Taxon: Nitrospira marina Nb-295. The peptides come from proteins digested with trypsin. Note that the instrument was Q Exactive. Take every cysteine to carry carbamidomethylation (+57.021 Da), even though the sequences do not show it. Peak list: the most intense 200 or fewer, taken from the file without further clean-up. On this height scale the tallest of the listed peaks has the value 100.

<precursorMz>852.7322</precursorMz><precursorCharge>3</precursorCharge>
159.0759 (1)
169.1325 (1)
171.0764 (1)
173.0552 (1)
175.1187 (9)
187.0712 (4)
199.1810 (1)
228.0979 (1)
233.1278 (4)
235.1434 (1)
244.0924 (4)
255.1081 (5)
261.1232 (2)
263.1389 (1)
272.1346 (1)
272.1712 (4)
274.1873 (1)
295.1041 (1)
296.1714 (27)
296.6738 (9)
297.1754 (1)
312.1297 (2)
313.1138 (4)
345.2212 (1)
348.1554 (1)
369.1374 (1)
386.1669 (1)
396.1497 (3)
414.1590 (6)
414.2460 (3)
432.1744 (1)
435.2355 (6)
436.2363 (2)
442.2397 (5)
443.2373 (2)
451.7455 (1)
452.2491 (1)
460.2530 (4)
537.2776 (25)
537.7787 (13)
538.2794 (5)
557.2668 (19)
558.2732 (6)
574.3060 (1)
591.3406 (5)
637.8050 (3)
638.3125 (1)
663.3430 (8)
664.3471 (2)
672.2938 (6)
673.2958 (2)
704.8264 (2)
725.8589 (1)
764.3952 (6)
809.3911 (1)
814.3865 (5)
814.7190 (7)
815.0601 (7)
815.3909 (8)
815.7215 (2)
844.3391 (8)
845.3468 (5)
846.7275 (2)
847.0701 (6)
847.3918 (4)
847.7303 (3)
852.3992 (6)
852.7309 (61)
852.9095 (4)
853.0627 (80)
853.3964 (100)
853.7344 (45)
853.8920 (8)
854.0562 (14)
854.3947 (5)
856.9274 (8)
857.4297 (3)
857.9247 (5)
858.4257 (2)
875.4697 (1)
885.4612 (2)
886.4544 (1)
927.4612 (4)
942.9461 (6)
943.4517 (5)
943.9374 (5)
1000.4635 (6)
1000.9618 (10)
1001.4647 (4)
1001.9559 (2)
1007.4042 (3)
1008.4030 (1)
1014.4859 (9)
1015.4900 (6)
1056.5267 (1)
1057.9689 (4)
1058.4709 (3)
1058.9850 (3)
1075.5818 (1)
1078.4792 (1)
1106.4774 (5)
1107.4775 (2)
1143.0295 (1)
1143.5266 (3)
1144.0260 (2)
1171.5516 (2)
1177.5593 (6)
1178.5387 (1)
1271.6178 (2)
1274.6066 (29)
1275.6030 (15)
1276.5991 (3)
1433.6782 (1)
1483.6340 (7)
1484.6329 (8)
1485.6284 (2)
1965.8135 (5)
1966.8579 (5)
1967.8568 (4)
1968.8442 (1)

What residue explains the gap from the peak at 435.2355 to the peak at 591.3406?
A difference of 156.1051 is observed; it matches arginine (R), residue mass 156.1011.

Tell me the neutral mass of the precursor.
Take the m/z, subtract 1.00728, multiply what remains by 3, and you get 2555.175 Da.

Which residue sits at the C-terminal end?
The residue is arginine (R).

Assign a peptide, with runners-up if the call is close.
DRGIN(+0.98)DGDYVYVDGNPVDRPYR
Probability: 99%

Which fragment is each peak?
853.3964 prec^3 2nd isotope
853.0627 prec^3 isotope
852.7309 prec^3
853.7344 prec^3 3rd isotope
296.1714 y4^2
537.2776 y9^2
557.2668 b5
537.7787 y9^2 isotope
1000.9618 y17^2 isotope
296.6738 y4^2 isotope
175.1187 y1
815.3909 y21^3 3rd isotope
844.3391 b8
856.9274 y14^2
1484.6329 b13 isotope
814.7190 y21^3 isotope
815.0601 y21^3 2nd isotope
1483.6340 b13
558.2732 b5 isotope
942.9461 y16^2
1000.4635 y17^2
672.2938 b6
414.1590 b8-NH3^2
435.2355 y3
591.3406 y4
442.2397 b4
943.4517 y16^2 isotope
1106.4774 b10
538.2794 y9^2 2nd isotope
857.9247 y14^2 2nd isotope
814.3865 y21^3
255.1081 b2-NH3
845.3468 b8 isotope
1001.4647 y17^2 2nd isotope
233.1278 PY-CO internal
1057.9689 y18^2
1058.4709 y18^2 isotope
1007.4042 b9
414.2460 a4
857.4297 y14^2 isotope
261.1232 PY internal
846.7275 prec-H2O^3
673.2958 b6 isotope
1107.4775 b10 isotope
443.2373 y7-NH3^2
1485.6284 b13 2nd isotope
312.1297 b3-NH3
858.4257 y14^2 3rd isotope
436.2363 y3 isotope
885.4612 y7-NH3
1171.5516 y10-NH3
263.1389 YV internal
1078.4792 a10
1433.6782 y12-NH3
297.1754 y4^2 2nd isotope
1008.4030 b9 isotope
1056.5267 y9-NH3
1143.0295 y20^2
451.7455 y7^2
725.8589 y12^2
452.2491 y7^2 isotope
574.3060 y4-NH3
272.1346 b2
386.1669 VDGN internal
235.1434 YV-CO internal
173.0552 DG internal